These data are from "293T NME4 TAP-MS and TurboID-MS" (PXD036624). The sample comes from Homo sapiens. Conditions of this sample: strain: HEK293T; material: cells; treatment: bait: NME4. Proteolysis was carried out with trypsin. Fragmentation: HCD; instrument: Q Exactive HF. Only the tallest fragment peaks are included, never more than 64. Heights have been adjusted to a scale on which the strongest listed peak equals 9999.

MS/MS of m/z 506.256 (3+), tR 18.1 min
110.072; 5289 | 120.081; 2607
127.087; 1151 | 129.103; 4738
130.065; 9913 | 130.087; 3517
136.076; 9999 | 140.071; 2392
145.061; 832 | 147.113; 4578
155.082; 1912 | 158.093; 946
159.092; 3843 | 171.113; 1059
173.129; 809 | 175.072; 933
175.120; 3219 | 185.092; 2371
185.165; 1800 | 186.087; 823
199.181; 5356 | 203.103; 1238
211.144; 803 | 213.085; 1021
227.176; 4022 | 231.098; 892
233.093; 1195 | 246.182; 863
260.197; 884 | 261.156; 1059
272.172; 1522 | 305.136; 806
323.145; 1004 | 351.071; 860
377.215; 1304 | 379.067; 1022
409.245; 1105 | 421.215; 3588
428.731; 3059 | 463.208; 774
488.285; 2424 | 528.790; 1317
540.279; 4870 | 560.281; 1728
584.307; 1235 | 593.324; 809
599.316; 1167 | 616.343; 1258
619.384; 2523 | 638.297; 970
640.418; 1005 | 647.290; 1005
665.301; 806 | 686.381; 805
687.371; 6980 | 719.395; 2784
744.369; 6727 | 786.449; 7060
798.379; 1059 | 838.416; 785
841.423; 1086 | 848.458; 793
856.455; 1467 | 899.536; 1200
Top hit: ETTESLHGDISSLK (strong)
Matched intensity: 22%; Bonds covered: 6 of 13; Species: Homo sapiens; Order taken from the database: E1-T2, T3-E4, S5-L6, G8-S12
Fragment matches: 110.072: immonium H, 129.103: y1-H2O, 130.087: y1-NH3, 147.113: y1, 203.103: a2, 213.085: b2-H2O, 231.098: b2, 260.197: y2, 428.731: y8^2, 528.790: y10^2, 584.307: y11-H2O^2, 719.395: y7, 856.455: y8
Probably mixed in: ILVAQGGLGGK [z=2] - 227.176: b2, 261.156: y3, 488.285: y6, 616.343: y7, 786.449: y9, 899.536: y10